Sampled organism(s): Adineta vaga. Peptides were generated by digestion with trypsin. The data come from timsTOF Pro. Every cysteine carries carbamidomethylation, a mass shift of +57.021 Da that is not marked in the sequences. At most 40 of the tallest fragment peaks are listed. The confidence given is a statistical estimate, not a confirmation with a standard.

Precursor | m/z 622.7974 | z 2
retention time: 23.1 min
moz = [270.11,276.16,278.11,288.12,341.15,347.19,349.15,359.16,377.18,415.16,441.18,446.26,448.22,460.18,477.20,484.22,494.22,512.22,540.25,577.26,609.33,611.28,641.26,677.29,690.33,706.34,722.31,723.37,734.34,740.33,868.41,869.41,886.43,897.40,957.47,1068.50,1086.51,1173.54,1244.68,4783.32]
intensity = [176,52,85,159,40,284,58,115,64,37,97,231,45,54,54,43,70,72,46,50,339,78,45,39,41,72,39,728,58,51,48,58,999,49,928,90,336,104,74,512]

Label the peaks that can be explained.
270.11 is b3-H2O+ | 276.16 is y2+ | 278.11 is int. YN | 288.12 is b3+ | 341.15 is b4-H2O+ | 347.19 is y3+ | 349.15 is int. AYN | 359.16 is b4+ | 377.18 is int. NYV | 441.18 is int. YNY | 446.26 is y4+ | 448.22 is int. NYVA | 512.22 is int. AYNY | 540.25 is int. YNYV | 609.33 is y5+ | 706.34 is y6-NH3+ | 723.37 is y6+ | 869.41 is y7-NH3+ | 886.43 is y7+ | 957.47 is y8+ | 1068.50 is y9-H2O+ | 1086.51 is y9+ | 1173.54 is y10+

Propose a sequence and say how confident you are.
ASEAYNYVAEK - 99%

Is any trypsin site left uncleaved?
None present.